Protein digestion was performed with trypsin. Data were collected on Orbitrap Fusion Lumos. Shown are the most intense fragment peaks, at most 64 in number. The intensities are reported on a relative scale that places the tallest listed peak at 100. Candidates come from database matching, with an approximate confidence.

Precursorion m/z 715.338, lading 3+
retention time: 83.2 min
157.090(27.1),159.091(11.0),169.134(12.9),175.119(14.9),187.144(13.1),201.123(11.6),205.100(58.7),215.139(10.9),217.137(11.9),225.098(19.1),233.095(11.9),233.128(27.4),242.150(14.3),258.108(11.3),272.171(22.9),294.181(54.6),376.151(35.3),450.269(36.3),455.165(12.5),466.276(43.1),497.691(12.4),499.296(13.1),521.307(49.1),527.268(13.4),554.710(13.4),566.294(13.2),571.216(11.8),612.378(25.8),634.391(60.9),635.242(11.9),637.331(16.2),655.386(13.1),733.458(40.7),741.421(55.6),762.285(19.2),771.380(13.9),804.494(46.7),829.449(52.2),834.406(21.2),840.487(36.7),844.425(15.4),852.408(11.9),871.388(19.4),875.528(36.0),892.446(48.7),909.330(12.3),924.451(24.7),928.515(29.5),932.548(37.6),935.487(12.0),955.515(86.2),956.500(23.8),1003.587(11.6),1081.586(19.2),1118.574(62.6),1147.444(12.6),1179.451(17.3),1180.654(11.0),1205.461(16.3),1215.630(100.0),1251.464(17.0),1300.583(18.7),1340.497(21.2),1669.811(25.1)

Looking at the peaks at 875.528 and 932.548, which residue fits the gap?
The residue mass of glycine (G) is 57.021, which matches the gap of 57.020.

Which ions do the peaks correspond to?
294.181 (y2) | 450.269 (y4) | 521.307 (y5) | 634.391 (y6) | 733.458 (y7) | 804.494 (y8) | 875.528 (y9) | 932.548 (y10) | 1003.587 (y11) | 233.095 (b2) | 497.691 (b8(2+)) | 571.216 (b9(2+)) | 635.242 (b11(2+)) | 1340.497 (b12) | 1205.461 (b11-CH4SO) | 1251.464 (b11-H2O) | 205.100 (a2) | 242.150 (internal AAV)

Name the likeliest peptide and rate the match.
1. TMM[Oxidation]YQHADM[Oxidation]AGAAVIAGVFK - 95%
2. TM[Oxidation]MYQHADM[Oxidation]AGAAVIAGVFK - 5%
Further peaks fit a co-eluting peptide: LTPYDVEIQVPR (2+, m/z 715.39): 175.119 (y1) | 215.139 (b2) | 272.171 (y2) | 499.296 (y4) | 612.378 (y5) | 741.421 (y6) | 840.487 (y7) | 955.515 (y8) | 1118.574 (y9) | 1215.630 (y10)